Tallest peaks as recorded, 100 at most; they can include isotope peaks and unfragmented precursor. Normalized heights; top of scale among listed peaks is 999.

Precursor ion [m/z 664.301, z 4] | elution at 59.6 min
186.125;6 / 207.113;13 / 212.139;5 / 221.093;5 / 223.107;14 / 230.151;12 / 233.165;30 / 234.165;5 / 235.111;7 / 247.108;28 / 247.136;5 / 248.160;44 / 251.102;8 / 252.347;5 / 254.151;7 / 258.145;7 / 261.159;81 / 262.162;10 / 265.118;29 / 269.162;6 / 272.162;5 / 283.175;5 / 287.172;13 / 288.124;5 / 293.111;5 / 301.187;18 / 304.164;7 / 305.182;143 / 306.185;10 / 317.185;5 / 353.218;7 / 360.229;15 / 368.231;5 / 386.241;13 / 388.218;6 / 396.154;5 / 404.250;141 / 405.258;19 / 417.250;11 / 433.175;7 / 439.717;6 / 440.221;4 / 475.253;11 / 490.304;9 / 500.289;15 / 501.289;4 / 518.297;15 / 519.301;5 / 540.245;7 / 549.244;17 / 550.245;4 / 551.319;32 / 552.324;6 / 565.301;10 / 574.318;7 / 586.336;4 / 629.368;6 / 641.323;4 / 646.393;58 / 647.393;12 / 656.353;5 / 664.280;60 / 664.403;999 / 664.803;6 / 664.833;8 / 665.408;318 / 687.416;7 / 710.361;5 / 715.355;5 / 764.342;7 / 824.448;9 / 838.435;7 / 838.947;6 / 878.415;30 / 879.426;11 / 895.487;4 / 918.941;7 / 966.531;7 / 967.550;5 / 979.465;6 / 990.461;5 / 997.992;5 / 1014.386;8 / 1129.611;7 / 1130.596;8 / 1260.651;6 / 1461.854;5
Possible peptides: {"EYASTDHVGDGM(ox)M(ox)VYAAHLVSSPGK": "fairly confident"}
Modifications: oxidation on M12 and oxidation on M13
Elemental formula: C113H172N30O40S2
Explained intensity: 6%
Backbone bonds with an ion: 11 of 24
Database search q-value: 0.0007
Source protein: DUF2950 domain-containing protein (Rmet_1696, Q1LMP9)
Organism: Cupriavidus metallidurans
Precursor neutral mass: 2653.175 Da
Order taken from the database: E1-Y2, S4-V14, P23-K25
Labelled peaks:
ion	m/z
y2-H2O	186.125
a2	265.118
y3-H2O	283.175
b2	293.111
y3	301.187
y4	388.218
b4-H2O	433.175
y5	475.253
y11²⁺	565.301
y6	574.318
y7	687.416
y22³⁺	764.342
y8	824.448
y9	895.487
y10	966.531
y11	1129.611

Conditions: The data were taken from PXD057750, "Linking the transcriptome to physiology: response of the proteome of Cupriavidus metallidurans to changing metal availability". The sample material stems from Cupriavidus metallidurans CH34. Experimental condition: medium: Tris-buffered mineral salt medium with sodium gluconate. The protein sample was treated with trypsin for digestion. The spectra come from Orbitrap Exploris 480, and fragmentation was by HCD.